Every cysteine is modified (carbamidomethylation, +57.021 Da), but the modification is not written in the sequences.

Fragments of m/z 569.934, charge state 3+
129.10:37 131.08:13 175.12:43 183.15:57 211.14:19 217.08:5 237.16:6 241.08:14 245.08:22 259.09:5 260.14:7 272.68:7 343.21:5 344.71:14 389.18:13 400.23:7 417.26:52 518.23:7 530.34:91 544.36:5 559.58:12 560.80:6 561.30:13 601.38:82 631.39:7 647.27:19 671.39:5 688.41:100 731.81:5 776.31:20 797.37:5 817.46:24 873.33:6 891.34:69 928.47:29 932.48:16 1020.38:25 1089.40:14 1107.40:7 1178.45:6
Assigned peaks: 175.12 (y_1+ +R) | 417.26 (y_2+ +K[GG]) | 530.34 (y_3+ +L) | 601.38 (y_4+ +A) | 688.41 (y_5+ +S) | 344.71 (y_5++) | 817.46 (y_6+ +E) | 932.48 (y_7+ +D) | 260.14 (b_2+ +KM) | 389.18 (b_3+ +E) | 518.23 (b_4+ +E) | 647.27 (b_5+ +E) | 776.31 (b_6+ +E) | 891.34 (b_7+ +D) | 1020.38 (b_8+ +E) | 1178.45 (b_10+ +SA) | 400.23 (y_2-NH3+) | 671.39 (y_5-NH3+) | 873.33 (b_7-H2O+) | 1089.40 (b_9-H2O+) | 217.08 (int ES) | 241.08 (int EE-H2O) | 245.08 (int ED) | 259.09 (int EE)
Rank 1: KMEEEEDESALK[GG]R - 0.99
Formula: C68H114N20O29S
Source protein: DNA replication licensing factor MCM6 (Mcm6, P97311)
Taxon: Mus musculus
Residues the ladder does not order: K1-M2

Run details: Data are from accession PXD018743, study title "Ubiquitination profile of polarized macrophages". The sample was prepared from Mus musculus. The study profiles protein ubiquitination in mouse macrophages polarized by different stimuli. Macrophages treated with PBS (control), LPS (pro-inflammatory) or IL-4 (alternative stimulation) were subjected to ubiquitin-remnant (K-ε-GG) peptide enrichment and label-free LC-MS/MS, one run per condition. Conditions of this sample: material: macrophages; treatment: vehicle (PBS); extract: K-ε-GG ubiquitin remnant peptide enrichment. Proteins were proteolysed with trypsin. Measured on Q Exactive (HCD).